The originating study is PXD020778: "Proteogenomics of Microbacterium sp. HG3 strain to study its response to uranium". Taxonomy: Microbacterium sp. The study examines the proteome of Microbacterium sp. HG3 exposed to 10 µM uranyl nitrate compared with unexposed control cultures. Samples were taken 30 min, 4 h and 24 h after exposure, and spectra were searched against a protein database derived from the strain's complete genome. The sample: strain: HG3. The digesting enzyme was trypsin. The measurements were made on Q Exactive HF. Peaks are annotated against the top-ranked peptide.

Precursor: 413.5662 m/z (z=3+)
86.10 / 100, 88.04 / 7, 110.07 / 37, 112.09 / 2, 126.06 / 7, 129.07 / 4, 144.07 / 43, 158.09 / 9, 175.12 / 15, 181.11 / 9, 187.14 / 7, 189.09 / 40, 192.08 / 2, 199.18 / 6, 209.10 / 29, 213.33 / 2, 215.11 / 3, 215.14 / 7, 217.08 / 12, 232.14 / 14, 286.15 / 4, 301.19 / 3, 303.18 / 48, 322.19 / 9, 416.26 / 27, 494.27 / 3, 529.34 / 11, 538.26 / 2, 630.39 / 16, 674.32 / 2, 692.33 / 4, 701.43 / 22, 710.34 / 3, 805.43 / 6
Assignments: immonium L/I = 86.10; y3 = 303.18; a2 = 189.09; immonium H = 110.07; internal AH = 209.10; y4 = 416.26; y7 = 701.43; y6 = 630.39; y1 = 175.12; y2 = 232.14; b2 = 217.08; y5 = 529.34; internal LAH = 322.19; internal AH-CO = 181.11; y1-NH3 = 158.09; a1 = 88.04; internal TL = 215.14; internal TL-CO = 187.14; b8-H2O = 805.43; internal AG = 129.07; b7-H2O = 692.33; y3-NH3 = 286.15; y2-NH3 = 215.11; b7 = 710.34; b5 = 538.26; immonium R-NH3 = 112.09
Best match: DTLAHATLIAGR
Probability: 99%
Also possible: none
Elemental formula: C53H91N17O17
Theoretical neutral mass: 1237.6779 Da
Intensity explained: 87%
Backbone bonds with an ion: 8 of 11
Source protein: Histidine ammonia-lyase (hutH, A0AAJ6ANP9)
Protein positions: 300-311
Measured neutral mass: 1237.677 Da